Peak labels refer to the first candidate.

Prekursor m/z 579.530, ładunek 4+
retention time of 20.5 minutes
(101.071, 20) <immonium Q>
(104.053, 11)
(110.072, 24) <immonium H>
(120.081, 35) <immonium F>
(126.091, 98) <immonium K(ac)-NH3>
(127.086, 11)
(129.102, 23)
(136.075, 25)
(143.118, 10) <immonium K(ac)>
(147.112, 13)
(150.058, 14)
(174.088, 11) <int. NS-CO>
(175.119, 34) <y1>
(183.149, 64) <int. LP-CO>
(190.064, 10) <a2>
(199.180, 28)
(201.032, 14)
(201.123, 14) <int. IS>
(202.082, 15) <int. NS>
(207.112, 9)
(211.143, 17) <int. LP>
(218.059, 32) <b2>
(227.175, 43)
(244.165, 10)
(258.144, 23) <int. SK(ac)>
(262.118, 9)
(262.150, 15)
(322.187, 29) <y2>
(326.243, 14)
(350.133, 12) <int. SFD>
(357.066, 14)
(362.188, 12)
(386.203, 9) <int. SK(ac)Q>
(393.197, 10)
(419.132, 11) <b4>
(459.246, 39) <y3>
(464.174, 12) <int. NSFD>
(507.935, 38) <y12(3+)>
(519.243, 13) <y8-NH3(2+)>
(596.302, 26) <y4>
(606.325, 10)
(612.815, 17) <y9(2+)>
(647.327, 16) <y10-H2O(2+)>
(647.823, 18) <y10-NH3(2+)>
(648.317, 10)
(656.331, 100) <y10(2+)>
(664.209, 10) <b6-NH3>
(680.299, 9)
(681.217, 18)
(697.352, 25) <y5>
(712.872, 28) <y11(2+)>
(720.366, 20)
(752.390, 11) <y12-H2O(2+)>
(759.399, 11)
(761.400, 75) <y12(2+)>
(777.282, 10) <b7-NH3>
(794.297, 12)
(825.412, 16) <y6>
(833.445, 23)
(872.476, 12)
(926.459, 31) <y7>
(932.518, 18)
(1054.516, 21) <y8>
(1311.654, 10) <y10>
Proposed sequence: GC(cam)NSFDLPISK(ac)QTQTHHFR 0.99
PTMs: carbamidomethylation on C2 and acetylation on K11 | Chemical formula: C100H151N31O31S | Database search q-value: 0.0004 | Protein: HTH arsR-type domain-containing protein (SCO1008, Q9EX32) | Location: 45-63 | Organism: Streptomyces coelicolor | Measured neutral mass: 2314.091 Da | Order not shown by the fragments: G1-C2, N3-S4, F5-L7

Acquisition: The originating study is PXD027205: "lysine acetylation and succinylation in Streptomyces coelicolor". The sample was sourced from Streptomyces coelicolor. Sample conditions: strain: M145; material: mycelium cells; medium: TSB with 50 mM glucose; time: log phase, 2 days. The peptides come from proteins digested with trypsin. Instrument used: Q Exactive HF-X. Fragmentation used: HCD.